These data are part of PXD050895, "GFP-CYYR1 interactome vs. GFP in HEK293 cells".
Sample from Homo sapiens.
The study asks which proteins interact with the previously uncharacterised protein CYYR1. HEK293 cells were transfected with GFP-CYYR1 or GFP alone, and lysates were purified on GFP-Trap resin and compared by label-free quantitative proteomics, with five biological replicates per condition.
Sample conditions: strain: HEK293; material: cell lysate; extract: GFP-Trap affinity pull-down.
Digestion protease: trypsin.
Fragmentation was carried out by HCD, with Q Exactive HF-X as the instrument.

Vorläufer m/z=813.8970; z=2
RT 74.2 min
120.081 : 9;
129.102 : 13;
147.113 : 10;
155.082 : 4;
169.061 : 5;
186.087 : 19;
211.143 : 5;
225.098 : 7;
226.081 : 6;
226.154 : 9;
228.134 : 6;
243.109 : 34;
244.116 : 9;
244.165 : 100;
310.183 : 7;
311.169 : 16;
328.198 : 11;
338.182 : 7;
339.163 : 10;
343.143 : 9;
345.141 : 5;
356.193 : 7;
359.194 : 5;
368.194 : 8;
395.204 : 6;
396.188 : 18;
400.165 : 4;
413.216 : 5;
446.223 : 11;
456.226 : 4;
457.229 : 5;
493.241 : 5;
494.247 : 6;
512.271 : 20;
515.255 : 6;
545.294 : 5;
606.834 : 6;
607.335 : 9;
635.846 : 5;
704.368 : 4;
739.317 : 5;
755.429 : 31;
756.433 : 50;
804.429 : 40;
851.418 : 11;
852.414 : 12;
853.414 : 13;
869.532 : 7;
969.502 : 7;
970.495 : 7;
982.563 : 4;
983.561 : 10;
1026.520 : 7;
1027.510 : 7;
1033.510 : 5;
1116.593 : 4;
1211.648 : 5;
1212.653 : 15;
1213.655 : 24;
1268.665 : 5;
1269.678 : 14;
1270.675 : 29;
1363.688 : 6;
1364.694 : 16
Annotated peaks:
| m/z | ion |
|---|---|
| 120.081 | imm F |
| 338.182 | a3 |
| 1033.510 | y9 |
Matches:
* FAFVEFADQNSVPR (prob. 0.60)
* something else (prob. 0.40)